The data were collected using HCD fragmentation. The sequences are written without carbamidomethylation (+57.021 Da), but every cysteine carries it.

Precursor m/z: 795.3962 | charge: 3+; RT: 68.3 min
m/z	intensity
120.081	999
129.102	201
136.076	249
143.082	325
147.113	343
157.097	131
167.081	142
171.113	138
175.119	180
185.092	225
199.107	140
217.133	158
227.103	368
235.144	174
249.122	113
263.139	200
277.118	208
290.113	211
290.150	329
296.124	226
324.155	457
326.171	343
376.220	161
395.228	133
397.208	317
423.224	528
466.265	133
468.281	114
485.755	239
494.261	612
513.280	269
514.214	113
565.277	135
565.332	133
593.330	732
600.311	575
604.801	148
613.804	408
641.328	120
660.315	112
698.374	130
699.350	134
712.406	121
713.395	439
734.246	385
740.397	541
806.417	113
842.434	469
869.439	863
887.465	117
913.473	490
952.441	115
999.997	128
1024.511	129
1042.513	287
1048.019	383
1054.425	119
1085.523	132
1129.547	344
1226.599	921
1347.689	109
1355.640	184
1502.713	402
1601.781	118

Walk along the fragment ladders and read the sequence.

From precursor m/z 795.3962 and charge 3+, the neutral mass comes to 2383.167 Da.

The y-ion series, read from the C-terminus, with a start of 19.018 (water plus a proton):
y1 147.113: +128.095 = K
y3 376.220: +229.107 = maybe Q + T; order not shown
y4 513.280: +137.060 = H
y5 600.311: +87.031 = S
y6 713.395: +113.084 = L/I
y7 842.434: +129.039 = E
y8 913.473: +71.039 = A
y9 1042.513: +129.040 = E
y10 1129.547: +87.034 = S
y11 1226.599: +97.052 = P
y12 1355.640: +129.041 = E
y13 1502.713: +147.073 = F
y14 1601.781: +99.068 = V
From: last y ion; to: whole peptide (MH+); difference: 782.39 = an unread stretch

We read the b series from the N-terminus, starting from a proton (1.007):
b 143.082: +142.075 = a mass that would fit A + A
b 290.150: +147.068 = F

Given the precursor mass, the b ion at 290.150 and the y ion at 1601.781 break bonds that are 493.25 apart: an unread stretch

These singly charged ions give only part of the sequence: <gap 142.075>F<gap 493.25>VFEPSEAELSH<gap 229.107>K. I and L are not distinguished.

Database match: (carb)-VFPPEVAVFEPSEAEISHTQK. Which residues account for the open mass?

142.075 Da is (carb)-V, whose residues add up to 142.074.
493.25 Da is PPEVA, whose residues add up to 493.254.
229.107 Da is TQ, whose residues add up to 229.106.
The whole peptide comes to 2383.170 Da, against 2383.167 measured.

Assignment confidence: high
Fragment ions:
mz,ion
120.08,immonium F
129.10,y(1)-H2O
143.08,b(1)
147.11,y(1)
157.10,internal-PS-CO
167.08,internal-PS-H2O
171.11,internal-VA
185.09,internal-PS
199.11,internal-PE-CO
227.10,internal-PE
249.12,internal-FE-CO
277.12,internal-FE
290.15,b(2)
324.16,internal-PPE
326.17,internal-PEV
376.22,y(3)
397.21,internal-PEVA
423.22,internal-PPEV
494.26,internal-PPEVA
513.28,y(4)
514.21,internal-PSEAE
565.28,y(10)++
593.33,internal-PPEVAV
600.31,y(5)
604.80,y(11)-H2O++
613.80,y(11)++
713.40,y(6)
842.43,y(7)
913.47,y(8)
1024.51,y(9)-H2O
1042.51,y(9)
1048.02,y(19)++
1129.55,y(10)
1226.60,y(11)
1355.64,y(12)
1502.71,y(13)
1601.78,y(14)